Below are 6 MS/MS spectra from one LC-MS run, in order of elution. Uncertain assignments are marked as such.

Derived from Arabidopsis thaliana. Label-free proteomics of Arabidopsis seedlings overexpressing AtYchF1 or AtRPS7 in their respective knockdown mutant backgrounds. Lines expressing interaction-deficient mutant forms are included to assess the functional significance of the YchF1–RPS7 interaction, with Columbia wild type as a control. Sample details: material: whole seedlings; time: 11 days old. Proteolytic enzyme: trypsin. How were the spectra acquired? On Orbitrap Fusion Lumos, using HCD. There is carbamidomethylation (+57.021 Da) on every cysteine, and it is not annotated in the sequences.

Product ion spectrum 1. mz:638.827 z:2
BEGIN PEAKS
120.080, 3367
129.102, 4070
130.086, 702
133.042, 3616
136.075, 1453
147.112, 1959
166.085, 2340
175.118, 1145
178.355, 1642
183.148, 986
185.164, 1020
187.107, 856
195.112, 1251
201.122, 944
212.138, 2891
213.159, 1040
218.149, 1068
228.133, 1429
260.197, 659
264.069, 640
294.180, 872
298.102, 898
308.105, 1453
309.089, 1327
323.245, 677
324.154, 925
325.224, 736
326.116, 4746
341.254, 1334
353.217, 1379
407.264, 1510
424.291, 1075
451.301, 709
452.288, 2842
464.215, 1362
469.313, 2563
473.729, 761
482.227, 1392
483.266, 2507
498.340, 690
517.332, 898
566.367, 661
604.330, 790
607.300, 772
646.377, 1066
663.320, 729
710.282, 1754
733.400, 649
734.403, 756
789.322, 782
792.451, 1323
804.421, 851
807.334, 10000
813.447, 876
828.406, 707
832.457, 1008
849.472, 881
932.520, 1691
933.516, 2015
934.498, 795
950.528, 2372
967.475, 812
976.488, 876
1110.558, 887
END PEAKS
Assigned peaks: no ion series assigned
Proposed sequence: no reliable match
Some peaks fit a peptide that may have been co-isolated: KLVQPPEGTCF/2 at m/z 638.32, with y1 166.085, y2 326.116, b3 341.254, b4 469.313, b5 566.367, y6 710.282, y7 807.334, b9 950.528, b10 1110.558

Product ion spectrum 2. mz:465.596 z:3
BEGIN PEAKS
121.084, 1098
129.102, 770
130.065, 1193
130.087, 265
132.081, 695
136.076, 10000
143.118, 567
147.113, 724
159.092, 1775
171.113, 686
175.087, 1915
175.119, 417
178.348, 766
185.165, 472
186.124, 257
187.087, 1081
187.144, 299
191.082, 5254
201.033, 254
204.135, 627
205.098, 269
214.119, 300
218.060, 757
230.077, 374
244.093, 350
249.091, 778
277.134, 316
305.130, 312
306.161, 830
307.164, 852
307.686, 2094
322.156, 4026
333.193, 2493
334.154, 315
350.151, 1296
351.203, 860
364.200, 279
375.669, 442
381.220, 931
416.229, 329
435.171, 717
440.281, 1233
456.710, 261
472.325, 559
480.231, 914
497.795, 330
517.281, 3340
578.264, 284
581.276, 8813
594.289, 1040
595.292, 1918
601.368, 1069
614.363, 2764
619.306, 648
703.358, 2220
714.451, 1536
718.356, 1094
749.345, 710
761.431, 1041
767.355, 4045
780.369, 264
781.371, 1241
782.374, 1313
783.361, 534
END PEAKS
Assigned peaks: no ion series assigned
Proposed sequence: unknown

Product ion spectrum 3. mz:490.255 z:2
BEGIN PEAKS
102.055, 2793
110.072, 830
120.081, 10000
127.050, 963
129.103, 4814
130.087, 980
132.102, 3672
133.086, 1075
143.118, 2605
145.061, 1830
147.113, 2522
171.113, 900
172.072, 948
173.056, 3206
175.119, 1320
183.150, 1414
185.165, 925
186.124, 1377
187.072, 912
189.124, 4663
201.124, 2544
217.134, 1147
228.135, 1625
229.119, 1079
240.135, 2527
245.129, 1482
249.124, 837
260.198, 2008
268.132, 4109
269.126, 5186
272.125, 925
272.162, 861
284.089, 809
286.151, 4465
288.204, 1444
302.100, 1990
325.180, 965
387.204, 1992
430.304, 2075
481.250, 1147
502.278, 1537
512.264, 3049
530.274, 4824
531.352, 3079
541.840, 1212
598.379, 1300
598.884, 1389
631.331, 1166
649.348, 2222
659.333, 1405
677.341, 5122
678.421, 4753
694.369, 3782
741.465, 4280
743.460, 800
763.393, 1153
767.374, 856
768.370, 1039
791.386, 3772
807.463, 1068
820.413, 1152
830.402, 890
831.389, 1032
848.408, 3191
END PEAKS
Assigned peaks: no ion series assigned
Proposed sequence: no confident match

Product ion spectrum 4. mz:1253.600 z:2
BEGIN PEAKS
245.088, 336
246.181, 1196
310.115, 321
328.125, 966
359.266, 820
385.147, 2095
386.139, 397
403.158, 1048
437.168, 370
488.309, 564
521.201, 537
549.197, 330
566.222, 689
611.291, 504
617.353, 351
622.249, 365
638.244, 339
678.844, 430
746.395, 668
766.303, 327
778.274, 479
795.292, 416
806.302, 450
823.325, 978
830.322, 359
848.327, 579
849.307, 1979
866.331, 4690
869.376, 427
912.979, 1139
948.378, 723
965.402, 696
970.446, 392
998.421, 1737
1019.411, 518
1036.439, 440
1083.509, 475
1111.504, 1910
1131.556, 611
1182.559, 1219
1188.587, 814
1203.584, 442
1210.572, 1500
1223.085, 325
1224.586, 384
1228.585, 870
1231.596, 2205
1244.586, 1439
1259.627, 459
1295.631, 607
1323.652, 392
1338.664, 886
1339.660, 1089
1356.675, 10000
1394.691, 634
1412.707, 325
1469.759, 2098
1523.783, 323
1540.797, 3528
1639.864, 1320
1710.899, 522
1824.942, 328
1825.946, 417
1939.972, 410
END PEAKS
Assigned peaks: no ion series assigned
Proposed sequence: no peptide assigned

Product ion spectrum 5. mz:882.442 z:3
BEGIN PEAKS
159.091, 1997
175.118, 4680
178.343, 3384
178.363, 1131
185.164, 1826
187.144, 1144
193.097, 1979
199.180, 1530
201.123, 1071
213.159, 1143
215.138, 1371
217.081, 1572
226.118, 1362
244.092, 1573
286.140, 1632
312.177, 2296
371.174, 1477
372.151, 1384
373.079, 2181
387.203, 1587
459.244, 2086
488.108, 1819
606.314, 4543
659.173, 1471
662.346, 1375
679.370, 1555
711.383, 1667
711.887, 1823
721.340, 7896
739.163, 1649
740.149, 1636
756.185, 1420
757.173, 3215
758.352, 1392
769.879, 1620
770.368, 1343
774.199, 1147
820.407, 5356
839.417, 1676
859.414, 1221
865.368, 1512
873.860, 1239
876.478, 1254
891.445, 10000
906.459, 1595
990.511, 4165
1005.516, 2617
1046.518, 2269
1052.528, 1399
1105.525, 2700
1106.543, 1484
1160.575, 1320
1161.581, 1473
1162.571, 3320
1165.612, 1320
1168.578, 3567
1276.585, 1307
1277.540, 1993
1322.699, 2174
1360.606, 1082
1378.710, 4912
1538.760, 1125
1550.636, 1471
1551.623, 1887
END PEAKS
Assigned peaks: no ion series assigned
Proposed sequence: unknown

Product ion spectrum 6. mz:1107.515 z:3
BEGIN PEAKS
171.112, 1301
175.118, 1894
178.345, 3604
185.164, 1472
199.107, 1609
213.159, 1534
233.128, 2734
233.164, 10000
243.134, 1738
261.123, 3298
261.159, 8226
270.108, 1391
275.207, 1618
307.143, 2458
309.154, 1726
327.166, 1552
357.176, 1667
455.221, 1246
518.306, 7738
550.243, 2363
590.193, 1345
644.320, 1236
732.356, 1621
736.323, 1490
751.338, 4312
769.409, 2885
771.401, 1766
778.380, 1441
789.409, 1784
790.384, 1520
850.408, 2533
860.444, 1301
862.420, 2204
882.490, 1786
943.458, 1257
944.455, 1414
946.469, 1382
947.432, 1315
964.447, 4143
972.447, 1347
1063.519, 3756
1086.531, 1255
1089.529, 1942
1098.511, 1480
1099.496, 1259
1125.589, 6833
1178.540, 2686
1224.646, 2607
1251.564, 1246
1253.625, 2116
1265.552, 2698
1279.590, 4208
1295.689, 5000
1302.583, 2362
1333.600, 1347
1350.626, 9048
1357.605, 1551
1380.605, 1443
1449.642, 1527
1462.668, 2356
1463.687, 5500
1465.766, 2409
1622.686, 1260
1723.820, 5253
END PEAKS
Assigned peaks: no ion series assigned
Proposed sequence: none found
Some peaks fit a peptide that may have been co-isolated: FIIENGGIDTEEDYPYIATDVNVCNSDKK/3 at m/z 1107.19, with b2 261.159, y2 275.207, y6 751.338, y7 850.408, y8 964.447, y9 1063.519, y10 1178.540, y11 1279.590, y12 1350.626